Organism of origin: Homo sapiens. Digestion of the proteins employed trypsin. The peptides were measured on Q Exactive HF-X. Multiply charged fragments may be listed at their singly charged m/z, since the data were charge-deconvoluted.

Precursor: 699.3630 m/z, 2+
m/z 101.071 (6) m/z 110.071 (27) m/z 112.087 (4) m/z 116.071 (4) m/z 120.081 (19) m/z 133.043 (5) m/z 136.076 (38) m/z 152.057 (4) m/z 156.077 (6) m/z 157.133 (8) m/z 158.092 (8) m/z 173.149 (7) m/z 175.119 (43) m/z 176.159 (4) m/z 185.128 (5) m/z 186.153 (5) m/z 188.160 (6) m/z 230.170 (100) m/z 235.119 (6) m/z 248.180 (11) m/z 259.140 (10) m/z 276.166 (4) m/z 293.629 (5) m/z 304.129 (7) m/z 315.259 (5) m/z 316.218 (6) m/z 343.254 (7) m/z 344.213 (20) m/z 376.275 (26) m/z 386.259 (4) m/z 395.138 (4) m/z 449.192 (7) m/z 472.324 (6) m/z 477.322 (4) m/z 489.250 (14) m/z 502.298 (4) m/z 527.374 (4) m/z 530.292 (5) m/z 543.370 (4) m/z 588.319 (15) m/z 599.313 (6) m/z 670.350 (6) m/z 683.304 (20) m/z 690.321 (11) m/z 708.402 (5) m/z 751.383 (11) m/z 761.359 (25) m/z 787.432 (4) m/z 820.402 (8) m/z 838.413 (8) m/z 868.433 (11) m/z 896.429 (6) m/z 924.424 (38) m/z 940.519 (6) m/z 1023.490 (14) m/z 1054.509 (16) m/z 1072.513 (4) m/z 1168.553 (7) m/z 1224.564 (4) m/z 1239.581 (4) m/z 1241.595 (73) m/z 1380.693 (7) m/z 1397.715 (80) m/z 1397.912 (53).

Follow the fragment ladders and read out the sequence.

For precursor m/z 699.3630 and charge 2+: neutral mass 1396.711 Da.

The y series is read from the C-terminus and starts from water plus a proton (19.018):
y1 175.119: +156.101 = R
y2 276.166: +101.047 = T
y? 708.402: +432.236 = a stretch of undetermined residues
y? 868.433: +160.031 = C(+57.02)
y? 1054.509: +186.076 = W
MH+ exceeds the last y ion by 343.21, corresponding to N with the terminal +229.16

With a proton (1.007) as the starting point, the b ladder from the N-terminus reads:
b1 344.213: +343.206 = N with the terminal +229.16
b2 530.292: +186.079 = W
b3 690.321: +160.029 = C(+57.02)
b4 761.359: +71.038 = A
b5 924.424: +163.065 = Y
b6 1023.490: +99.066 = V
What is left from the last b ion to MH+ less water: 356.22 = a stretch of undetermined residues

b 1023.490 plus y 276.166 differs from the neutral mass plus two protons by 99.07 = V

Match = [TMT6plex]-NWC[Carbamidomethyl]AYVVTR, mass (calc.) = 1396.712 Da.

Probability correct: 0.99
Explained peaks: 112.09 (imm R-NH3) | 133.04 (imm C(cam)) | 136.08 (imm Y) | 158.09 (y1-NH3) | 175.12 (y1) | 230.17 (tag ion) | 259.14 (y2-NH3) | 276.17 (y2) | 316.22 (a1) | 344.21 (b1) | 395.14 (C[Carbamidomethyl]AY internal) | 502.30 (a2) | 530.29 (b2) | 690.32 (b3) | 708.40 (y6) | 761.36 (b4) | 868.43 (y7) | 896.43 (a5) | 924.42 (b5) | 1023.49 (b6) | 1054.51 (y8) | 1397.72 (precursor)